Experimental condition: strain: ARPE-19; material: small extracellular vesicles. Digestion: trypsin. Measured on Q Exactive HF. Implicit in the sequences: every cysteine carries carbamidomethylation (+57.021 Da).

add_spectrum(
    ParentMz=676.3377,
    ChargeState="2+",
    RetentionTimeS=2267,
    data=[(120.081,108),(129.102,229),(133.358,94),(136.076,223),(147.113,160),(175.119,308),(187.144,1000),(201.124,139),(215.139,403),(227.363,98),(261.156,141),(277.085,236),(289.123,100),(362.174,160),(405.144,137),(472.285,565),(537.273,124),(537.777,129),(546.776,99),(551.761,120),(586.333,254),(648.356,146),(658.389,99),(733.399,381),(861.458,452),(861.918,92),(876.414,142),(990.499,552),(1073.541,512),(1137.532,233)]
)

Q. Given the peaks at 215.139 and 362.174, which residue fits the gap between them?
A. The observed gap, 147.035, agrees with the residue mass of methionine (M) with oxidation, 147.035.

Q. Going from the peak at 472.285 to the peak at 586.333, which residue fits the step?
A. The match is asparagine (N): gap 114.048, residue mass 114.043.

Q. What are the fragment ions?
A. [(175.119, "y1 +R"), (472.285, "y4 +PSL"), (586.333, "y5 +N"), (733.399, "y6 +F"), (861.458, "y7 +Q"), (990.499, "y8 +E"), (1137.532, "y9 +M[Oxidation]"), (215.139, "b2 +TI"), (362.174, "b3 +M[Oxidation]"), (1073.541, "y9-CH4SO"), (187.144, "a2"), (201.124, "int SL"), (277.085, "int M[Oxidation]E"), (405.144, "int M[Oxidation]EQ"), (120.081, "Imm-F")]

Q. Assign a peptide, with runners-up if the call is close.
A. TIM[Oxidation]EQFNPSLR (almost certain)

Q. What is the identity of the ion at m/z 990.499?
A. For m/z 990.499, the assignment is y8: the last 8 residues (EQFNPSLR), charge 1+.